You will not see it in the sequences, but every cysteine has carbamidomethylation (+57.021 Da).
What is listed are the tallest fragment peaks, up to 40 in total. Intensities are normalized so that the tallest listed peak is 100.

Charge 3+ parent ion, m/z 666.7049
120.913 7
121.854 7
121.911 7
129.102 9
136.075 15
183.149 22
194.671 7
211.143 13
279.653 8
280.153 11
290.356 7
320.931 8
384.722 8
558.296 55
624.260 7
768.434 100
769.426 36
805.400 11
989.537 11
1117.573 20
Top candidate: LKDLYGDLAQIPIPTQGR - fairly high
Modifications: none
Calculated monoisotopic mass: 1997.0946 Da
Matched intensity: 81%
Bond coverage: 6 of 17
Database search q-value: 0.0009
Source protein: acylaminoacyl-peptidase (dpf-5, Q9TYX1)
Organism: Caenorhabditis elegans
Observed mass: 1997.093 Da
Order not fixed by the main ion series: L1-D7, L8-A9, P12-I13, T15-R18
Peak annotations:
  136.075 Imm-Y
  183.149 int. IP-CO
  211.143 int. IP
  279.653 y5++
  384.722 y7++
  558.296 y5
  768.434 y7
  769.426 b14++
  805.400 b7
  989.537 b9
  1117.573 b10

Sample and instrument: Biological source: Caenorhabditis elegans. Sample details: material: embryos; treatment: heat stress (26 °C); extract: GFP-Trap immunoprecipitation. Proteolysis: trypsin. Run on Orbitrap Exploris 480, fragmented with HCD.